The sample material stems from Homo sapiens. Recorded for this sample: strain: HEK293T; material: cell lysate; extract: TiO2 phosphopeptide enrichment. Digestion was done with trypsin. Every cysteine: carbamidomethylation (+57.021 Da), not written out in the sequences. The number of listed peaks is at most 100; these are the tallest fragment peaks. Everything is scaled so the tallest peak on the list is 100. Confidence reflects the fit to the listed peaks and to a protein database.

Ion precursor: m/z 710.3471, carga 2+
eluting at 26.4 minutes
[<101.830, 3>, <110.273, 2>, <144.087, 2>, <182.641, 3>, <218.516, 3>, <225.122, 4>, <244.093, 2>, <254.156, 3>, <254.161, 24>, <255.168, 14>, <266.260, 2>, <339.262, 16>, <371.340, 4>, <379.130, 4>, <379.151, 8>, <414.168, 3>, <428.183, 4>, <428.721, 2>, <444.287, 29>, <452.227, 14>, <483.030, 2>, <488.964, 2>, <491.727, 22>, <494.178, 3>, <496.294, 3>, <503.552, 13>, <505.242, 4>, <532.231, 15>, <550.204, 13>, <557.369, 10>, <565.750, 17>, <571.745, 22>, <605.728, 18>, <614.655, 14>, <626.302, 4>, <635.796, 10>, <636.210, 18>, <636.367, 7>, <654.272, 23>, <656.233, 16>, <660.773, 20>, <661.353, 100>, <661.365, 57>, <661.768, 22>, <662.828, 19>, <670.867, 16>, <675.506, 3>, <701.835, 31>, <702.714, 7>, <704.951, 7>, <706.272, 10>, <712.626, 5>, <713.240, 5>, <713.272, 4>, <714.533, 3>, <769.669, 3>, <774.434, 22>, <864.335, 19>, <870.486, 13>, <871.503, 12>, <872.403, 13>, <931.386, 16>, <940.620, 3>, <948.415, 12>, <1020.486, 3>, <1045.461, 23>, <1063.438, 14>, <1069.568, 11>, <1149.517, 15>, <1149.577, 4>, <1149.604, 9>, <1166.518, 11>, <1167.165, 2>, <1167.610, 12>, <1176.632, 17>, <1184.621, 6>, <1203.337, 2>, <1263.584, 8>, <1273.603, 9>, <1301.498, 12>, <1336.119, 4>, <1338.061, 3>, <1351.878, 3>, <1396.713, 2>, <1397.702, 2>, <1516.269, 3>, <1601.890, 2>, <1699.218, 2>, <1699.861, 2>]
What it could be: {"RPES[+79.9663]PSEISPIK": 0.99}
Mods: phosphorylation on S4
Formula: C58H99N16O23P
Theoretical neutral mass: 1418.6807 Da
Precursor mass error: -0.7 ppm
Matched intensity: 33%
Backbone bonds with an ion: 7 of 11
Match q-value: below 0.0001
Protein: Wings apart-like protein homolog (WAPL, Q7Z5K2)
Residues: 218-229
Taxon: Homo sapiens
Annotation: 254.161 b2, 444.287 y4, 452.227 b4-H3PO4, 532.231 b9^2+, 550.204 b4, 557.369 y5, 571.745 b10-H2O^2+, 661.353 prec-H3PO4^2+, 701.835 prec-NH3^2+, 870.486 y8, 1063.438 b9, 1149.517 y10-NH3, 1166.518 y10, 1263.584 y11, 1273.603 b11